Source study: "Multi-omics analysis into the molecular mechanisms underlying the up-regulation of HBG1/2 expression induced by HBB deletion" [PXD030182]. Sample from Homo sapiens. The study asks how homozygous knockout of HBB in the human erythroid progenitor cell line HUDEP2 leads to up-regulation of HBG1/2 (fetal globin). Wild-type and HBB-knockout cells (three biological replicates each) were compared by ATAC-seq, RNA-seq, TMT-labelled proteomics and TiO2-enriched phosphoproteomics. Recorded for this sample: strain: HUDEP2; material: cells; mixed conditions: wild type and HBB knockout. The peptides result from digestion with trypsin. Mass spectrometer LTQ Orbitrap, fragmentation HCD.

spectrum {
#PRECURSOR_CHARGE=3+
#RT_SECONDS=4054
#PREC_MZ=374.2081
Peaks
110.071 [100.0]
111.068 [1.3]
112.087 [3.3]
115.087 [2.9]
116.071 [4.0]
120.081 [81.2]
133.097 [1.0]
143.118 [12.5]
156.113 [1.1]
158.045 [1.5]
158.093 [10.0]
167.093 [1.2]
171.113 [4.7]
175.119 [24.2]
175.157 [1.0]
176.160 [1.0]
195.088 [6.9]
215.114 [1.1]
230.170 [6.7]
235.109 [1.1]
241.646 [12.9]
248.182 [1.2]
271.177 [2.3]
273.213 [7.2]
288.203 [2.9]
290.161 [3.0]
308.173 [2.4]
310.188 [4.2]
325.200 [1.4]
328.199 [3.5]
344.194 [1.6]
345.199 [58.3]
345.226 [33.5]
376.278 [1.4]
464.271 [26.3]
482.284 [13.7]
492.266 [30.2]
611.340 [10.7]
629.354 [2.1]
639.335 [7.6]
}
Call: (+229.16)-DFFHGLR, 0.99
PTMs: a TMT 6/10/11-plex tag on the N-terminus
Formula: C50[13C]4H78N13[15N]O12
Monoisotopic mass: 1119.6028 Da
Mass error: -0.3 ppm
Explained intensity: 93%
Backbone bonds with an ion: 6 of 6
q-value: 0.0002
Organism: Homo sapiens
Neutral mass: 1119.602 Da
Assigned peaks: 175.119 -> y1, 288.203 -> y2, 345.226 -> y3, 482.284 -> y4, 241.646 -> y4(2+), 629.354 -> y5, 345.199 -> b1, 492.266 -> b2, 639.335 -> b3, 158.093 -> y1-NH3, 271.177 -> y2-NH3, 328.199 -> y3-NH3, 464.271 -> a2, 611.340 -> a3, 143.118 -> internal GL-CO, 167.093 -> internal HG-CO, 171.113 -> internal GL, 195.088 -> internal HG, 308.173 -> internal HGL, 110.071 -> immonium H, 112.087 -> immonium R-NH3, 120.081 -> immonium F, 230.170 -> intact tag